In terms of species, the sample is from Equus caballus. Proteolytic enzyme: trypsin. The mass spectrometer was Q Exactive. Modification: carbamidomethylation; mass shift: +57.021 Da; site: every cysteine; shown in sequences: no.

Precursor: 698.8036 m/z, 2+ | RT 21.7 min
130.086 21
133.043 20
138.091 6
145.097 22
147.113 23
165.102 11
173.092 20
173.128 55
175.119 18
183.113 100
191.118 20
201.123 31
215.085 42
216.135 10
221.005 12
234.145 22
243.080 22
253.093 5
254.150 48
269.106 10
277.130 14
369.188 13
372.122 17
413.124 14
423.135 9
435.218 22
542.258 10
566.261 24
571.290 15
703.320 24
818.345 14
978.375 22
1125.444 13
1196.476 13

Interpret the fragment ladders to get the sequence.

In neutral form, the 2+ precursor at m/z 698.8036 has a mass of 1395.593 Da.

y ladder, starting at 19.018 for water plus a proton, read from the C-terminus:
y1 147.113: +128.095 = K
y2 234.145: +87.032 = S
y4 435.218: +201.073 = a gap (could be N + S, in either order)
y5 566.261: +131.043 = M
y6 703.320: +137.059 = H
y7 818.345: +115.025 = D
y8 978.375: +160.030 = C(+57.02)
y9 1125.444: +147.069 = F
y10 1196.476: +71.032 = A
The last y ion falls 200.12 short of MH+, which corresponds to a gap (could be L/I + S, or T + V, in either order)

Result: <200.12>AFCDHM<201.073>SK, incomplete where a mass is shown.

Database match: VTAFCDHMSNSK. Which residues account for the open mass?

200.12 Da is VT, whose residues add up to 200.116.
201.073 Da is SN, whose residues add up to 201.075.
Peptide mass: 1395.591 Da (calculated).

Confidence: 0.99
Peak annotations: y1-NH3 = 130.086; imm. C(cam) = 133.043; internal TA-CO = 145.097; y1 = 147.113; internal TA = 173.092; a2 = 173.128; b2-H2O = 183.113; b2 = 201.123; y2-H2O = 216.135; y2 = 234.145; internal DH = 253.093; b3-H2O = 254.150; internal HM = 269.106; internal CDH = 413.124; internal FCD = 423.135; y4 = 435.218; y5 = 566.261; y6 = 703.320; y7 = 818.345; y8 = 978.375; y9 = 1125.444; y10 = 1196.476